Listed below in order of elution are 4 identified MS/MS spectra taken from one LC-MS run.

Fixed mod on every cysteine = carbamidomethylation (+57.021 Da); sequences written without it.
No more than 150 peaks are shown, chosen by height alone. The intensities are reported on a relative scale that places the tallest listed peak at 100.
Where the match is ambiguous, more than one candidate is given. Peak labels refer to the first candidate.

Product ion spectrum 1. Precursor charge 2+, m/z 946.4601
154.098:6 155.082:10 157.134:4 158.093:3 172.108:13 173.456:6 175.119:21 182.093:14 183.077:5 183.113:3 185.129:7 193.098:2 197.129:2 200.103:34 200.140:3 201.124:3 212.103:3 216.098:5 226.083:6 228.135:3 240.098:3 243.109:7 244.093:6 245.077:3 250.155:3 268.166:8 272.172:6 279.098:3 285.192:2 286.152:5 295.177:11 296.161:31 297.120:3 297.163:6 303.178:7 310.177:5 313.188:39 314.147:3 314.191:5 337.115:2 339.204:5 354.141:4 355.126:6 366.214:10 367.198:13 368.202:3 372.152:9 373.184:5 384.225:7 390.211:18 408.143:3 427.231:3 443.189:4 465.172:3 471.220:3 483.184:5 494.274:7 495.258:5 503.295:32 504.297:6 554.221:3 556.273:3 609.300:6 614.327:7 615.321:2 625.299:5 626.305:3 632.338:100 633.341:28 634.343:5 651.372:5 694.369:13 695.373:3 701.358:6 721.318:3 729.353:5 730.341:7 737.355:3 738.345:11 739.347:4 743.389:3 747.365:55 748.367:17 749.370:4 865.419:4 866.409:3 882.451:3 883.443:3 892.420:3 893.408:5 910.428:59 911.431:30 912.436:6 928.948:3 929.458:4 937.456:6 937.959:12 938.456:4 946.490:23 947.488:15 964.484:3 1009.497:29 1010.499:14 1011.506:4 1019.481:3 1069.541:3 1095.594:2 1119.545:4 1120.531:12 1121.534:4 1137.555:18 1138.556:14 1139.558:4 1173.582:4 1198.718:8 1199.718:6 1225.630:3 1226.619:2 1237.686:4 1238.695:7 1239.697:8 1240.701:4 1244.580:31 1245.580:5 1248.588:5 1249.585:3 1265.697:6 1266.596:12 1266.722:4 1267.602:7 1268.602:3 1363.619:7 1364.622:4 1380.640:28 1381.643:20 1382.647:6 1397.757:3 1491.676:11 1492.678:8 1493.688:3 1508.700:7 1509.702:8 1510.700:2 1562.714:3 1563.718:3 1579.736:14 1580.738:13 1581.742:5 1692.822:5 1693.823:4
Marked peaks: 175.119 (y1), 303.178 (y2), 390.211 (y3), 503.295 (y4), 632.338 (y5), 747.365 (y6), 910.428 (y7), 1009.497 (y8), 1137.555 (y9), 1266.596 (y10), 1380.640 (y11), 1508.700 (y12), 1579.736 (y13), 1692.822 (y14), 200.103 (b2), 313.188 (b3), 384.225 (b4), 158.093 (y1-NH3), 286.152 (y2-NH3), 373.184 (y3-NH3), 614.327 (y5-H2O), 729.353 (y6-H2O), 730.341 (y6-NH3), 892.420 (y7-H2O), 893.408 (y7-NH3), 1119.545 (y9-H2O), 1120.531 (y9-NH3), 1248.588 (y10-H2O), 1363.619 (y11-NH3), 1491.676 (y12-NH3), 1562.714 (y13-NH3), 182.093 (b2-H2O), 183.077 (b2-NH3), 295.177 (b3-H2O), 296.161 (b3-NH3), 366.214 (b4-H2O), 367.198 (b4-NH3), 494.274 (b5-H2O), 495.258 (b5-NH3), 609.300 (b6-NH3), 737.355 (b7-H2O), 738.345 (b7-NH3), 865.419 (b8-H2O), 866.409 (b8-NH3), 964.484 (b9-H2O), 172.108 (a2), 285.192 (a3), 937.456 (prec-H2O(2+)), 157.134 (int. AL-CO), 183.113 (int. LS-H2O), 185.129 (int. AL), 200.140 (int. QV-CO), 201.124 (int. LS), 216.098 (int. SQ), 226.083 (int. NE-H2O), 228.135 (int. QV), 243.109 (int. QN), 244.093 (int. NE), 245.077 (int. N(deam)E), 279.098 (int. YN(deam)), 314.147 (int. AQN), 354.141 (int. QNE-H2O), 372.152 (int. QNE), 408.143 (int. YN(deam)E), 427.231 (int. LAQN), 443.189 (int. AQNE), 471.220 (int. NEQV), 297.163 (b3-NH3 13C), 314.191 (b3 13C), 368.202 (b4-NH3 13C), 504.297 (y4 13C), 633.341 (y5 13C), 634.343 (y5 13C2), 739.347 (b7-NH3 13C), 748.367 (y6 13C), 749.370 (y6 13C2), 911.431 (y7 13C), 912.436 (y7 13C2), 937.959 (prec-H2O(2+) 13C), 938.456 (prec-H2O(2+) 13C2), 1010.499 (y8 13C), 1011.506 (y8 13C2), 1121.534 (y9-NH3 13C), 1138.556 (y9 13C), 1139.558 (y9 13C2), 1249.585 (y10-H2O 13C), 1267.602 (y10 13C), 1268.602 (y10 13C2), 1364.622 (y11-NH3 13C), 1381.643 (y11 13C), 1382.647 (y11 13C2), 1492.678 (y12-NH3 13C), 1493.688 (y12-NH3 13C2), 1509.702 (y12 13C), 1510.700 (y12 13C2), 1563.718 (y13-NH3 13C), 1580.738 (y13 13C), 1581.742 (y13 13C2), 1693.823 (y14 13C)
Putative peptide: QALAQNEQVYN(deam)ELSQR
Confidence: 99%
Close rivals: nothing close
PTMs: deamidation on N11
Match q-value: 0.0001
Precursor neutral mass: 1890.906 Da
Order not shown by the fragments: Q1-A2

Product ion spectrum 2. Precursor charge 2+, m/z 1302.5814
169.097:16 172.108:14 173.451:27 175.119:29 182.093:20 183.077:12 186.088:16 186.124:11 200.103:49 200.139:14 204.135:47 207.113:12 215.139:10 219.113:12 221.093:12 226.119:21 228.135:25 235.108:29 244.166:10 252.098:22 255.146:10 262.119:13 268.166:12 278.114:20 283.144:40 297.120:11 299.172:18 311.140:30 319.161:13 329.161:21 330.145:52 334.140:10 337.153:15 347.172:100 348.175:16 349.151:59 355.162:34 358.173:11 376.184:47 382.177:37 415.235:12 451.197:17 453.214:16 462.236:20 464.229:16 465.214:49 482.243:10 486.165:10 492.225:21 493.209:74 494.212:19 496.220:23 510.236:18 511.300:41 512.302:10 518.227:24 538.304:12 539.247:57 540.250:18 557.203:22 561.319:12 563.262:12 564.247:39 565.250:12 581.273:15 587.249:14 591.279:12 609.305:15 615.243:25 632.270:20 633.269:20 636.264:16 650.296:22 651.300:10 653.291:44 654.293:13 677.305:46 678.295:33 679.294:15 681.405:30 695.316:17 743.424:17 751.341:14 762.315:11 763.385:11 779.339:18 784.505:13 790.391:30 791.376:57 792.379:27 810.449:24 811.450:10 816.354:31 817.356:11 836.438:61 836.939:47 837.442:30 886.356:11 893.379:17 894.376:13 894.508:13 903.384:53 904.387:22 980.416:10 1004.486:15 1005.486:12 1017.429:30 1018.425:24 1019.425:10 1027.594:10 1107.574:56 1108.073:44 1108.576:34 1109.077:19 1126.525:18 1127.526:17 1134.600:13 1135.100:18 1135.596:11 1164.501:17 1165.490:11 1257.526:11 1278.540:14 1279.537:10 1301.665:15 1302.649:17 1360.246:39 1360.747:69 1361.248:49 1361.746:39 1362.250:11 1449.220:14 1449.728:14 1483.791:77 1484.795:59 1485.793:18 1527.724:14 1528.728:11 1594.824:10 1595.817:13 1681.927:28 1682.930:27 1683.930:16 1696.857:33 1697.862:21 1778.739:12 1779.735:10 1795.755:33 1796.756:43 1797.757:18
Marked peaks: 204.135 (y2), 319.161 (y3), 376.184 (y4), 539.247 (y5), 653.291 (y6), 816.354 (y7), 903.384 (y8), 1017.429 (y9), 1164.501 (y10), 1278.540 (y11), 1795.755 (y16), 200.103 (b2), 347.172 (b3), 510.236 (b4), 581.273 (b5), 695.316 (b6), 186.124 (y2-H2O), 358.173 (y4-H2O), 636.264 (y6-NH3), 886.356 (y8-NH3), 1778.739 (y16-NH3), 182.093 (b2-H2O), 183.077 (b2-NH3), 329.161 (b3-H2O), 330.145 (b3-NH3), 492.225 (b4-H2O), 493.209 (b4-NH3), 563.262 (b5-H2O), 564.247 (b5-NH3), 677.305 (b6-H2O), 678.295 (b6-NH3), 790.391 (b7-H2O), 791.376 (b7-NH3), 172.108 (a2), 482.243 (a4), 169.097 (int. PA), 186.088 (int. AN), 200.139 (int. NI-CO), 207.113 (int. YA-CO), 219.113 (int. AF), 221.093 (int. YG), 226.119 (int. PAG), 228.135 (int. NI), 235.108 (int. YA), 262.119 (int. NF), 278.114 (int. YN), 283.144 (int. FY-CO), 299.172 (int. ANI), 311.140 (int. FY), 349.151 (int. YAN), 355.162 (int. PAGE), 382.177 (int. AFY), 453.214 (int. AFYA), 462.236 (int. YANI), 496.220 (int. FYAN), 518.227 (int. PAGEY), 632.270 (int. PAGEYN), 348.175 (b3 13C), 494.212 (b4-NH3 13C), 540.250 (y5 13C), 565.250 (b5-NH3 13C), 633.269 (int. PAGEYN 13C), 654.293 (y6 13C), 679.294 (b6-NH3 13C), 792.379 (b7-NH3 13C), 817.356 (y7 13C), 904.387 (y8 13C), 1018.425 (y9 13C), 1019.425 (y9 13C2), 1279.537 (y11 13C), 1779.735 (y16-NH3 13C), 1796.756 (y16 13C), 1797.757 (y16 13C2)
Putative peptide: QAFYANIPAGEYNFNSYNYGN(deam)GK picked at isotope +1
Confidence: 90%
Close rivals: nothing close
PTMs: deamidation on N21
Precursor neutral mass: 2603.148 Da (M+1 peak)
Order not shown by the fragments: Q1-A2, P8-Y12, G22-K23

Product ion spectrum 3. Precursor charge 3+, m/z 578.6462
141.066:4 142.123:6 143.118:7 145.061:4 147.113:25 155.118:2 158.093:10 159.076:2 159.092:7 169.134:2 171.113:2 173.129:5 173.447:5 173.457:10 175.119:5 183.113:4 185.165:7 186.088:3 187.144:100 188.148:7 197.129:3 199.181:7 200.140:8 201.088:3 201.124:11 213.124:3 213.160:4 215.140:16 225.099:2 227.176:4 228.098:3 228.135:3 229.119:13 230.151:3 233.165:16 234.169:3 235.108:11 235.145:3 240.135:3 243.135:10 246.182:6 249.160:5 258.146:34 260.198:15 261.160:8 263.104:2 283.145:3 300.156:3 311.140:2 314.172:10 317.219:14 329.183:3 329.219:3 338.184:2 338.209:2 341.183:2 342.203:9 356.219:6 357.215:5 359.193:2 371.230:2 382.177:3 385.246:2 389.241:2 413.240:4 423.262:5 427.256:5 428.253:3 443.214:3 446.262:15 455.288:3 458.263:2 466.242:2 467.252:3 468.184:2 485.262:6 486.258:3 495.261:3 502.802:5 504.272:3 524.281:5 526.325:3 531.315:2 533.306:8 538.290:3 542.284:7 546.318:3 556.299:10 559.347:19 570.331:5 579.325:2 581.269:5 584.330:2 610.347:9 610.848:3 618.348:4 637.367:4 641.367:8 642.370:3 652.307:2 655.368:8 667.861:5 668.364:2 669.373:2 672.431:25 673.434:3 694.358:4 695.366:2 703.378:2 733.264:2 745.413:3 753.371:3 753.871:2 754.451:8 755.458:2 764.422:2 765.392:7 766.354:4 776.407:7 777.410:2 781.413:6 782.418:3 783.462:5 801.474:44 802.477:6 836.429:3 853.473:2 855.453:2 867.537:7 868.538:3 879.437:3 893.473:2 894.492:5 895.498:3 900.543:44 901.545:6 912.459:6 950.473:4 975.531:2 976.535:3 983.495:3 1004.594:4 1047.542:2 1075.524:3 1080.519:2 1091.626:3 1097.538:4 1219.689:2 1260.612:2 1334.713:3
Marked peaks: 147.113 (y1), 260.198 (y2), 423.262 (y3), 570.331 (y4), 641.367 (y5), 754.451 (y6), 867.537 (y7), 1004.594 (y8), 502.802 (y8(2+)), 1091.626 (y9), 546.318 (y9(2+)), 1219.689 (y11), 610.347 (y11(2+)), 1334.713 (y12), 667.861 (y12(2+)), 703.378 (y13(2+)), 215.140 (b2), 329.183 (b3), 197.129 (b2-H2O), 187.144 (a2), 338.184 (int. SHL), 382.177 (int. AFY), 495.261 (int. IAFY), 188.148 (a2 13C), 610.848 (y11(2+) 13C), 642.370 (y5 13C), 668.364 (y12(2+) 13C), 755.458 (y6 13C), 868.538 (y7 13C)
Putative peptide: TINAN(deam)GASHLIAFYIK
Confidence: 90%
Close rivals: nothing close
PTMs: deamidation on N5
Precursor neutral mass: 1732.917 Da
Order not shown by the fragments: T1-I2, G6-A7

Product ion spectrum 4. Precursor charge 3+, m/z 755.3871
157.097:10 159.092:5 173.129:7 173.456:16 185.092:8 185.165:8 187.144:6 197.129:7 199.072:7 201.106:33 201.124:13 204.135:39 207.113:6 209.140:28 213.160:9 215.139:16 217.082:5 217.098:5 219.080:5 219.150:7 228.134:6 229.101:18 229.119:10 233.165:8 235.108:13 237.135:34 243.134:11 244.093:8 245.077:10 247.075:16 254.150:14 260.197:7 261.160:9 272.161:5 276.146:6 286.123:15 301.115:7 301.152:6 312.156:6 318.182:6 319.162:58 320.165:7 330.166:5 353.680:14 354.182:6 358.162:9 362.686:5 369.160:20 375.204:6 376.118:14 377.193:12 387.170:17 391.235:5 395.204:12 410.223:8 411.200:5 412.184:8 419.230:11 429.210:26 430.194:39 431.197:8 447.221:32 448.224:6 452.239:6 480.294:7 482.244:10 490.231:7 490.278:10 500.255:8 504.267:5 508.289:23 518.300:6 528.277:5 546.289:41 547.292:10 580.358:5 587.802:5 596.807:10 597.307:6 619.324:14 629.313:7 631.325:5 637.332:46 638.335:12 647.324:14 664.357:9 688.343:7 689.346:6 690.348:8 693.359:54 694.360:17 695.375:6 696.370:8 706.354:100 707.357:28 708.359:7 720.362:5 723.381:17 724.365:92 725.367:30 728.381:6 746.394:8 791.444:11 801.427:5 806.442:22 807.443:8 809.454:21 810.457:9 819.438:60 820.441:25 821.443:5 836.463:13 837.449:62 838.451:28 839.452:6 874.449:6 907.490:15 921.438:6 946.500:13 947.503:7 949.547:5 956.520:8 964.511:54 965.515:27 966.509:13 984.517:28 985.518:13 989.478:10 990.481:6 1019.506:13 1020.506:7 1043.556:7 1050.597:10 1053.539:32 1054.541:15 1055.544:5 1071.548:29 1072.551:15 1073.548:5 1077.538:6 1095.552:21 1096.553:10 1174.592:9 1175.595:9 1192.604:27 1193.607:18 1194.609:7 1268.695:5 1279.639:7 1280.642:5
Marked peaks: 204.135 (y2), 319.162 (y3), 447.221 (y4), 546.289 (y5), 693.359 (y6), 806.442 (y7), 907.490 (y8), 964.511 (y9), 1095.552 (y10), 1192.604 (y11), 596.807 (y11(2+)), 1279.639 (y12), 237.135 (b2), 395.204 (b4), 508.289 (b5), 637.332 (b6), 724.365 (b7), 362.686 (b7(2+)), 837.449 (b8), 419.230 (b8(2+)), 984.517 (b9), 1071.548 (b10), 301.152 (y3-H2O), 429.210 (y4-H2O), 430.194 (y4-NH3), 946.500 (y9-H2O), 1077.538 (y10-H2O), 1174.592 (y11-H2O), 587.802 (y11-H2O(2+)), 276.146 (b3-H2O), 377.193 (b4-H2O), 490.278 (b5-H2O), 619.324 (b6-H2O), 706.354 (b7-H2O), 353.680 (b7-H2O(2+)), 819.438 (b8-H2O), 410.223 (b8-H2O(2+)), 1053.539 (b10-H2O), 209.140 (a2), 480.294 (a5), 696.370 (a7), 809.454 (a8), 956.520 (a9), 1043.556 (a10), 157.097 (int. VG), 173.129 (int. SI-CO), 185.092 (int. SP), 187.144 (int. TL-CO), 197.129 (int. TL-H2O), 199.072 (int. ES-H2O), 201.106 (int. PM-CO), 201.124 (int. SI), 207.113 (int. FS-CO), 215.139 (int. TL), 217.082 (int. ES), 217.098 (int. FS-H2O), 228.134 (int. VQ), 229.101 (int. PM), 233.165 (int. IF-CO), 235.108 (int. FS), 243.134 (int. LE), 244.093 (int. QN(deam)), 254.150 (int. GTL-H2O), 261.160 (int. IF), 272.161 (int. GTL), 286.123 (int. PMG), 301.115 (int. QN(deam)G), 312.156 (int. LES-H2O), 330.166 (int. LES), 375.204 (int. FVQ), 387.170 (int. PMGT), 490.231 (int. FVQN(deam)), 500.255 (int. PMGTL), 647.324 (int. PMGTLF), 320.165 (y3 13C), 354.182 (b7-H2O(2+) 13C), 431.197 (y4-NH3 13C), 448.224 (y4 13C), 547.292 (y5 13C), 597.307 (y11(2+) 13C), 638.335 (b6 13C), 694.360 (y6 13C), 707.357 (b7-H2O 13C), 708.359 (b7-H2O 13C2), 725.367 (b7 13C), 807.443 (y7 13C), 810.457 (a8 13C), 820.441 (b8-H2O 13C), 821.443 (b8-H2O 13C2), 838.451 (b8 13C), 839.452 (b8 13C2), 947.503 (y9-H2O 13C), 965.515 (y9 13C), 985.518 (b9 13C), 1054.541 (b10-H2O 13C), 1055.544 (b10-H2O 13C2), 1072.551 (b10 13C), 1073.548 (b10 13C2), 1096.553 (y10 13C), 1175.595 (y11-H2O 13C), 1193.607 (y11 13C), 1194.609 (y11 13C2), 1280.642 (y12 13C)
Putative peptide: HVGTLESIFSPMGTLFVQN(deam)GK picked at isotope +1
Confidence: 90%
Close rivals: nothing close
PTMs: deamidation on N19
Precursor neutral mass: 2263.139 Da (M+1 peak)
Order not shown by the fragments: H1-V2, G3-T4, G20-K21

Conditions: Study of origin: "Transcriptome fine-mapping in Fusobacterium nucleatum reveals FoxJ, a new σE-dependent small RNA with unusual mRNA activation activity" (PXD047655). This one is from Fusobacterium nucleatum subsp. nucleatum ATCC 23726. The study maps transcript 5' and 3' ends in Fusobacterium nucleatum and characterises FoxJ, a sigma E-dependent small RNA. Proteomics compared cells overexpressing FoxJ from a plasmid with empty-plasmid controls, by analysis of an excised SDS gel band and by label-free total proteome analysis. Gel band excision with in-gel trypsin digestion, or reduction/alkylation, acetone precipitation, Lys-C/trypsin digestion of total protein; nanoLC-MS/MS on Orbitrap Fusion ETD with EASY-nLC 1000; MaxQuant label-free quantification. Protein cleavage by trypsin. Instrument: Orbitrap Fusion; fragmentation: HCD.